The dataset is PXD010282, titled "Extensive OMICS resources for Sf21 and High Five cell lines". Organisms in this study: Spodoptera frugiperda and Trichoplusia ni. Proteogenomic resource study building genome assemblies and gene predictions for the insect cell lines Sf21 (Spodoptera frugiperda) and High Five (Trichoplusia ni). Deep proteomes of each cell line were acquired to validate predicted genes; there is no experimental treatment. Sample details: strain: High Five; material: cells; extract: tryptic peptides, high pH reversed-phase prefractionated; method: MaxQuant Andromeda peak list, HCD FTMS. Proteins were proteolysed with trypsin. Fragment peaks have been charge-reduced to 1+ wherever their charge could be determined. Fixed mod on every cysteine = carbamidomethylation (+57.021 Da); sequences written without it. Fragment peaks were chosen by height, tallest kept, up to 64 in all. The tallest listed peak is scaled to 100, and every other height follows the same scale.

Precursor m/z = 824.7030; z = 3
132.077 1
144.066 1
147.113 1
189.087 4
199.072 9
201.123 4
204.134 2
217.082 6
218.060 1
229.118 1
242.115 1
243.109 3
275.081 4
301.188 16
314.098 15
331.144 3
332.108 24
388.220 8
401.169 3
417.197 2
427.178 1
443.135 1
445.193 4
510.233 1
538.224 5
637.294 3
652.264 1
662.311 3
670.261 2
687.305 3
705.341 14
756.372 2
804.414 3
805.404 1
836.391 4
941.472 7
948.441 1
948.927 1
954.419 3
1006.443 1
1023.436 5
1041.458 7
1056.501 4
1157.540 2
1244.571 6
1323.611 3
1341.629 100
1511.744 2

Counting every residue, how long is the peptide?
It contains 23 residues.

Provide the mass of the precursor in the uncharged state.
2471.087 Da, the result of (m/z minus 1.00728) times 3.

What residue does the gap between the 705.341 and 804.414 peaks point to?
The gap is 99.073, which matches valine (V), residue mass 99.068.

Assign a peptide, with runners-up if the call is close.
1. DTDLNQNCGLPSTDHVSTESPGK, 99%

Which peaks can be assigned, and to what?
1341.63,y13
332.11,b3
301.19,y3
314.10,b3-H2O
705.34,y7
199.07,b2-H2O
388.22,y4
941.47,y9
1244.57,y12
217.08,b2
538.22,internal PSTDH
275.08,internal NC
445.19,b4
189.09,a2
1056.50,y10
836.39,y16^2
201.12,internal DL-CO
804.41,y8
243.11,internal NQ
637.29,internal PSTDHV
401.17,internal PSTD
687.31,b6
1323.61,y13-H2O
331.14,internal CGL
662.31,y13-H2O^2
1157.54,y11
204.13,y2
1511.74,y15
670.26,b6-NH3
417.20,a4
756.37,y15^2
147.11,y1
948.93,y18-NH3^2
242.12,internal SPG
948.44,y18-H2O^2
218.06,internal CG
427.18,b4-H2O
229.12,internal DL

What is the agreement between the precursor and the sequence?
By calculation the m/z is 824.7030, which means an error of 0.0 ppm.

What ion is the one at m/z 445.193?
The identity of the m/z 445.193 peak is b4: the first 4 residues (DTDL), charge 1+.